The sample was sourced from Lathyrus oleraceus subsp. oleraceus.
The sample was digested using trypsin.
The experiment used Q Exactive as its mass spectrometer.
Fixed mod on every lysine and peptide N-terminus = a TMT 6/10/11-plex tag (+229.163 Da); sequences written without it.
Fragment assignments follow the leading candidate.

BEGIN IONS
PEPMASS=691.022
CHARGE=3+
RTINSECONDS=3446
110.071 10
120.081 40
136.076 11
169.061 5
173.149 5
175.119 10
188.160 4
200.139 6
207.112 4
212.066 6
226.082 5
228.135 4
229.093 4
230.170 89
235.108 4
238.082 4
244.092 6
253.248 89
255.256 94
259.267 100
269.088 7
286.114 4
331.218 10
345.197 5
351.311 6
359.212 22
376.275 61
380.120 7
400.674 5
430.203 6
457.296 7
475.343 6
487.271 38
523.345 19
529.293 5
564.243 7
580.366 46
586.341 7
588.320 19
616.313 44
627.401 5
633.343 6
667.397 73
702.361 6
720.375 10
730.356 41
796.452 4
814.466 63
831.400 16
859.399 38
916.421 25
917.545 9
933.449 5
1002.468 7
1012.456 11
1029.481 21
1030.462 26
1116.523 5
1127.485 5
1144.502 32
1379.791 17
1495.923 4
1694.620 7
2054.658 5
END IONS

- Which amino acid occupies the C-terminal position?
  That is lysine (K).

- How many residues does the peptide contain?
  Length: 14 residues.

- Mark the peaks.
  Imm-F 120.081; internal NI-CO 200.139; internal FS-CO 207.112; internal EN-H2O 226.082; internal NI 228.135; internal NN 229.093; tag ion 230.170; internal FS 235.108; internal EN 244.092; internal GNN 286.114; a1 331.218; b1 359.212; y1 376.275; b2 487.271; y2 523.345; y3 580.366; a3 588.320; b3 616.313; y4 667.397; a4 702.361; b4 730.356; y5-H2O 796.452; y5 814.466; a5 831.400; b5 859.399; b6 916.421; a7 1002.468; b7-H2O 1012.456; b7 1030.462; b8-NH3 1127.485; b8 1144.502

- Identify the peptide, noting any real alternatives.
  EQENEGNNIFSGFK 99%

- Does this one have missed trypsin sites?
  None were missed.